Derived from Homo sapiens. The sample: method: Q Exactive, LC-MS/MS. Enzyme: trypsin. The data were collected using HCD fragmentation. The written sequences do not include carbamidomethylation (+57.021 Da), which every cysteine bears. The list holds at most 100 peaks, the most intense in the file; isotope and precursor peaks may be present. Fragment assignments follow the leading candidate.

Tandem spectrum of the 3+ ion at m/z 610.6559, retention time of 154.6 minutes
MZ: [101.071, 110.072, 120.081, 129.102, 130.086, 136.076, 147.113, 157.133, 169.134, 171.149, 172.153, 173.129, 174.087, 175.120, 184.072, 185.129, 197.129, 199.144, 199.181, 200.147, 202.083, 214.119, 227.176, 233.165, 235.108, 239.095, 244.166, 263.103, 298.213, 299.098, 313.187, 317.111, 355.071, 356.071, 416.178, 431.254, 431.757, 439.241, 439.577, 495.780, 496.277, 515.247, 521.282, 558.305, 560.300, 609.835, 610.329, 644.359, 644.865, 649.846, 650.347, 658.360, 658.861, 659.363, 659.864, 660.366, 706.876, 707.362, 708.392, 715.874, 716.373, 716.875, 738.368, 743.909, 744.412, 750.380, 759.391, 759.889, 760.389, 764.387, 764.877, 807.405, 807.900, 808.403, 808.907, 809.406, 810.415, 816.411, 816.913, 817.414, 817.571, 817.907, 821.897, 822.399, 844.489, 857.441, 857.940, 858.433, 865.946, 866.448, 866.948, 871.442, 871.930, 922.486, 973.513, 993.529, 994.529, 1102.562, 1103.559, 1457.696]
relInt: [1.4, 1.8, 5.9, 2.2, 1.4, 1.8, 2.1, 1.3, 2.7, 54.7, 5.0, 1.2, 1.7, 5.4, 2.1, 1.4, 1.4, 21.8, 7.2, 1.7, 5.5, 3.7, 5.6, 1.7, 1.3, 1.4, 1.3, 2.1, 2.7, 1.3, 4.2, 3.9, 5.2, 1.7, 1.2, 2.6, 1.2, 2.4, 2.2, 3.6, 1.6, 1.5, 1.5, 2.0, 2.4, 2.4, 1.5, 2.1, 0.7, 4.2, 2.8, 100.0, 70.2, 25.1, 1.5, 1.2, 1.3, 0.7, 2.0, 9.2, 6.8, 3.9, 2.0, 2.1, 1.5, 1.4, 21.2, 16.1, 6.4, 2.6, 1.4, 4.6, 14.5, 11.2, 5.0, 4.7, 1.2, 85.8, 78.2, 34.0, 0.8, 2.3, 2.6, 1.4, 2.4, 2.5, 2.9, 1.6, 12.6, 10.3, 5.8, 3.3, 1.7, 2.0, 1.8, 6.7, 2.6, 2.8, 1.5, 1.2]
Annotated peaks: y1 +R 175.12; y4 +FAQ 521.28; y7++ +AIR 431.25; y8++ +E 495.78; y9++ +E 560.30; y11++ +PV 658.36; y12++ +D 715.87; y13++ +S 759.39; y14++ +N 816.41; y15++ +V 865.95; b2 +VV 199.14; b3 +N 313.19; b5 +SD 515.25; y9-NH3 1102.56; y11-NH3++ 649.85; y12-NH3++ 707.36; y13-H2O++ 750.38; y14-H2O++ 807.41; y14-NH3++ 807.90; y15-NH3++ 857.44; a2 171.15; internal-AI-CO 157.13; internal-PV-CO 169.13; internal-NS-CO 174.09; internal-NS-H2O 184.07; internal-AI 185.13; internal-PV 197.13; internal-NS 202.08; internal-VN 214.12; internal-NSD-H2O 299.10; internal-NSD 317.11; internal-VNSD 416.18; Imm-Q 101.07; Imm-F 120.08; a2 iso1 172.15; b2 iso1 200.15; y7++ iso1 431.76; y11-NH3++ iso1 650.35; y11++ iso1 658.86; y11++ iso2 659.36; y11++ iso3 659.86; y12++ iso1 716.37; y12++ iso2 716.88; y13++ iso1 759.89; y13++ iso2 760.39; y14-NH3++ iso1 808.40; y14-NH3++ iso2 808.91; y14-NH3++ iso3 809.41; y14++ iso1 816.91; y14++ iso2 817.41; y15-NH3++ iso1 857.94; y15++ iso1 866.45; y15++ iso2 866.95; y9-NH3 iso1 1103.56
Sequences that fit:
1. VVNSDPVEEAIRFAQR	99%
Modifications: none
Explained intensity: 87%
Bond coverage: 10 of 15
Protein match: Peroxisomal bifunctional enzyme (EHHADH, Q08426)
Location: 172-187
Protein's organism: Homo sapiens
Order not shown by the fragments: P6-V7, A10-R12, F13-Q15